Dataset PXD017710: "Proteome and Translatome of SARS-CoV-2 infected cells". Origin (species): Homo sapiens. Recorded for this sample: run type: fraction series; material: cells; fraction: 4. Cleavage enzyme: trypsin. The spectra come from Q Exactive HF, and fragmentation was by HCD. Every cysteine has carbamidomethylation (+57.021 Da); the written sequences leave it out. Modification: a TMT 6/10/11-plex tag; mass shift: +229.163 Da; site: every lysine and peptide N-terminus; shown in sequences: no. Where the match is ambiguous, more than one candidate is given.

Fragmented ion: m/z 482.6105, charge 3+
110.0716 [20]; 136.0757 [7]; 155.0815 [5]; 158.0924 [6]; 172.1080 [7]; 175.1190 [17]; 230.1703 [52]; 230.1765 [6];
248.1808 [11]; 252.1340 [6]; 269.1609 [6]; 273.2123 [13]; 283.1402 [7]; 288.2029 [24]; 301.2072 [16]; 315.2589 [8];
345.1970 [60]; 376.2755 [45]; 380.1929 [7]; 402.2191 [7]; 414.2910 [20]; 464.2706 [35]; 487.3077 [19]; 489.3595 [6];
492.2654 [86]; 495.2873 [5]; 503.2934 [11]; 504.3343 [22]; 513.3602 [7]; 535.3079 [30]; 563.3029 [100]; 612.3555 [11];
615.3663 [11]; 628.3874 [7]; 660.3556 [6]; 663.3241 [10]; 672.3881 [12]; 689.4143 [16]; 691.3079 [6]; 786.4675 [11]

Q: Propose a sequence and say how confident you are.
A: DFAPPGQQK
Probability: 99%

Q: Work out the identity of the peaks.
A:
155.0815,PG internal
230.1703,cleaved tag
252.1340,PPG internal
283.1402,PGQ internal
345.1970,b1
376.2755,y1
380.1929,PPGQ internal
464.2706,a2
487.3077,y2-NH3
492.2654,b2
504.3343,y2
535.3079,a3
563.3029,b3
615.3663,y3-NH3
660.3556,b4
672.3881,y4-NH3
689.4143,y4
786.4675,y5
Likely co-fragmented peptide: ALVDGPCTQVR, 3+, precursor 482.26. Ions: y1 175.1190, b2 414.2910, y4 503.2934, b3 513.3602, b4 628.3874, y5 663.3241